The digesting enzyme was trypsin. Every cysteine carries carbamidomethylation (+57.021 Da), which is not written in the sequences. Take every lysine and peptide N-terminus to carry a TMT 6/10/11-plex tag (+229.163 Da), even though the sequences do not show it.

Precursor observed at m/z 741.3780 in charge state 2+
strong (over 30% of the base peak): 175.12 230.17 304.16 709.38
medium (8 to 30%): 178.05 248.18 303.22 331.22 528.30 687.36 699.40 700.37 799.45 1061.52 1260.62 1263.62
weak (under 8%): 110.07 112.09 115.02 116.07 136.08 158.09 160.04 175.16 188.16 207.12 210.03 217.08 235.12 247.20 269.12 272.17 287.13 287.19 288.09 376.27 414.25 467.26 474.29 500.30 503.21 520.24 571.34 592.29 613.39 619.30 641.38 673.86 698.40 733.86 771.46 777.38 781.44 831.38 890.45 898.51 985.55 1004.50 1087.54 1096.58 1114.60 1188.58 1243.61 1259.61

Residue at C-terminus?
R (arginine).

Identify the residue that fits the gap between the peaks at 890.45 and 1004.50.
The two peaks differ by 114.05; this matches asparagine (N), residue mass 114.04.

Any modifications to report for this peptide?
Yep: oxidation on M2.

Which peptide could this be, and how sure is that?
#1 TM[Oxidation]NLGTVSEER [firm, 99%]

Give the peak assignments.
112.09	imm. R-17
158.09	y1-17
175.12	y1
230.17	tag ion
287.13	y2-17
303.22	a1
304.16	y2
331.22	b1
414.25	b2-64
503.21	y4-17
520.24	y4
528.30	b3-64
592.29	b3
619.30	y5
641.38	b4-64
687.36	b4-18
698.40	b5-64
709.38	precursor-64(2+)
777.38	y7
799.45	b6-64
890.45	y8
898.51	b7-64
985.55	b8-64
1004.50	y9
1087.54	y10-64
1114.60	b9-64

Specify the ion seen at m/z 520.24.
At m/z 520.24 the ion is y4, which denotes the last 4 residues (SEER), charge 1+.